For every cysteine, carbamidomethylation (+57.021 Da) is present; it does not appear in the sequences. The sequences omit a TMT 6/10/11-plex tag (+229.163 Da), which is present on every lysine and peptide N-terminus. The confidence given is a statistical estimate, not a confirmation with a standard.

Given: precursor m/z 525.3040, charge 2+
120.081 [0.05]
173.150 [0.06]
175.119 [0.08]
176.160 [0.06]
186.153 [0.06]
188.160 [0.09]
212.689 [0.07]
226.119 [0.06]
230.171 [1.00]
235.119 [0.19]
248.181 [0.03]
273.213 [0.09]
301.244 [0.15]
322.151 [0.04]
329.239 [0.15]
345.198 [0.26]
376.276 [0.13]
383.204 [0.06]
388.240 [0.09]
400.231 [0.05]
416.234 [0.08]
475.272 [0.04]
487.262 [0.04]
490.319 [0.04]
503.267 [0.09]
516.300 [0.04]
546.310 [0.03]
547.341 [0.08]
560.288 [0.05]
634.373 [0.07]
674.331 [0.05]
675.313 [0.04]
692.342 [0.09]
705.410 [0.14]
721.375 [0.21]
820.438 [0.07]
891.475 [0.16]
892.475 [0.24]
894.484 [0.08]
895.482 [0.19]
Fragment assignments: 175.119 is y1; 400.231 is y3; 487.262 is y4; 721.375 is y6; 329.239 is b1; 383.204 is y3-NH3; 301.244 is a1; 516.300 is precursor-H2O^2; 230.171 is whole tag
Likeliest peptide: VPHSPQR [95%]
Formula: C43[13C]4H77N14[15N]O12
Mass error: -4.4 ppm
Intensity explained: 39%
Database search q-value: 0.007
Organism: Mus musculus
Measured neutral mass: 1048.593 Da

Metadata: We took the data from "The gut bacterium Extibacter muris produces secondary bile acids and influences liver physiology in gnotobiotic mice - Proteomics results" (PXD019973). The sample is from Mus musculus. Recorded for this sample: material: liver. The sample was digested using trypsin. Instrument | Q Exactive HF.